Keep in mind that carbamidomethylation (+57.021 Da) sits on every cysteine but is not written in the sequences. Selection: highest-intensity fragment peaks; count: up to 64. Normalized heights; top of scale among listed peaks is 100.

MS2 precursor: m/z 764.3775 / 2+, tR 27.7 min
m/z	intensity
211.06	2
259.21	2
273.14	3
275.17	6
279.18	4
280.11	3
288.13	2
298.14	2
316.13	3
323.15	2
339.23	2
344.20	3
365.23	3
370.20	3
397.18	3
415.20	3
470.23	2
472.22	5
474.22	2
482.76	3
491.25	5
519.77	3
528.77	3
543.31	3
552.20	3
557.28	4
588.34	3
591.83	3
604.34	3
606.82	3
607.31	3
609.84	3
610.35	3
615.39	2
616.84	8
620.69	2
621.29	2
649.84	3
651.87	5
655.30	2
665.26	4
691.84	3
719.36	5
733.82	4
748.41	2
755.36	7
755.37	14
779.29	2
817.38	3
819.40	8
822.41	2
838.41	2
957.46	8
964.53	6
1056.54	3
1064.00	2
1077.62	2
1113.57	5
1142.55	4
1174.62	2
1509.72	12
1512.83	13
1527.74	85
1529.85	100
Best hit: EWVGVHTDISEQK
Conf.: 98%
Molecular formula: C67H102N18O23
Explained intensity: 39%
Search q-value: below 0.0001
Precursor neutral mass: 1526.740 Da
Fragment annotation:
1527.74  prec
755.37  prec-H2O²⁺
957.46  y8
275.17  y2
491.25  y4
472.22  b4
719.36  y6
1113.57  y10
557.28  y10²⁺
1056.54  y9
316.13  b2
397.18  b3-H2O
519.77  y9-H2O²⁺
415.20  b3
604.34  y5
528.77  y9²⁺
606.82  y11²⁺
470.23  y8-H2O²⁺
474.22  y4-NH3

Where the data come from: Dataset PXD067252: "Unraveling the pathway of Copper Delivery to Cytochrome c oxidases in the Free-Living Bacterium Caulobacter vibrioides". This sample is of Caulobacter vibrioides NA1000 origin. Experimental condition: strain: NA1000; material: whole cells. Peptides were produced with trypsin as the protease. Instrument = timsTOF Pro.